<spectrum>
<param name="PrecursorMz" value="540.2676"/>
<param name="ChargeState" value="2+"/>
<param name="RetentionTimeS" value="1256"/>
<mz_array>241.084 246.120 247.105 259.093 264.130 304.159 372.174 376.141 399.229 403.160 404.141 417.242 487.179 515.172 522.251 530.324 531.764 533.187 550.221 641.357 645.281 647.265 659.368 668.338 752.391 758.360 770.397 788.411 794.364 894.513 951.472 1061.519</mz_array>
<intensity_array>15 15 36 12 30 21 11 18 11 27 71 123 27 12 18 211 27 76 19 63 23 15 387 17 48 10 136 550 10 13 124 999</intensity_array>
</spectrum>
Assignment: QYEELLER
Chance of being right: 0.99
PTMs: none; Matched intensity: 59%; Backbone bonds with an ion: 6 of 7; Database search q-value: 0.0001; Source protein: Kinesin-like protein (PDIGIT_LOCUS3882, A0A9W4U9I1); Organism: Periconia digitata
Peak identities:
mz,ion
788.41,y6
659.37,y5
530.32,y4
770.40,y6-H2O
951.47,y7
417.24,y3
533.19,b4-NH3
404.14,b3-NH3
641.36,y5-H2O
264.13,a2
403.16,b3-H2O
645.28,b5-H2O
304.16,y2
259.09,int(EE)
372.17,int(EEL)
399.23,y3-H2O
758.36,b6-H2O

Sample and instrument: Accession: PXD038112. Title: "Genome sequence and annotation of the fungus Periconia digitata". This one is from Periconia digitata. Recorded for this sample: strain: Y3 (CNCM I-4278); material: mycelium. Peptides were produced with trypsin as the protease. Measurements were performed with timsTOF Pro as the instrument.